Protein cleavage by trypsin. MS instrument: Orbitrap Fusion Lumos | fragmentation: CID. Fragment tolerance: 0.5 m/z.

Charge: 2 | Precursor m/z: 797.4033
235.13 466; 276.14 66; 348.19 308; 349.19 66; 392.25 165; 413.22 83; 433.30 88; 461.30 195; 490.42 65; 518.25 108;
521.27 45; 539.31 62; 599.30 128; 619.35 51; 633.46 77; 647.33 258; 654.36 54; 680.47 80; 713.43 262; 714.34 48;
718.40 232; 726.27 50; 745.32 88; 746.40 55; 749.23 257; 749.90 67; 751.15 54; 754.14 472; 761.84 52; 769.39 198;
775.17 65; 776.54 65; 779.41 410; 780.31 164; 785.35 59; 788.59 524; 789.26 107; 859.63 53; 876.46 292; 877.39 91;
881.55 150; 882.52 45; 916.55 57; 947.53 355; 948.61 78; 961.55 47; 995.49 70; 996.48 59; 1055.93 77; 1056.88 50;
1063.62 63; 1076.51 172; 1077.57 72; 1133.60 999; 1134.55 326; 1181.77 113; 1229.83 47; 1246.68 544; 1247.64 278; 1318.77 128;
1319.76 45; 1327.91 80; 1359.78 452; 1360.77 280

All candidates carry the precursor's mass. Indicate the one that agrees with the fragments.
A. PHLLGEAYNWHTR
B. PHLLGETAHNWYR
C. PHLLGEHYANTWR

Best fit: A
b and y ion matches: 22 for A, 13 for B and 13 for C.

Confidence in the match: 99%
Annotation: 276.14 is y2 | 413.22 is y3 | 599.30 is y4 | 713.43 is y5 | 876.46 is y6 | 947.53 is y7 | 1076.51 is y8 | 1133.60 is y9 | 1246.68 is y10 | 1359.78 is y11 | 680.47 is y11++ | 749.23 is y12++ | 235.13 is b2 | 348.19 is b3 | 461.30 is b4 | 518.25 is b5 | 647.33 is b6 | 718.40 is b7 | 881.55 is b8 | 995.49 is b9 | 1181.77 is b10 | 1318.77 is b11 | 433.30 is a4 | 490.42 is a5 | 619.35 is a6 | 788.59 is p-H2O++ | 789.26 is p-NH3++ | 714.34 is y5 M+1 | 877.39 is y6 M+1 | 882.52 is b8 M+1 | 948.61 is y7 M+1 | 1077.57 is y8 M+1 | 1134.55 is y9 M+1 | 1247.64 is y10 M+1 | 1319.76 is b11 M+1 | 1360.77 is y11 M+1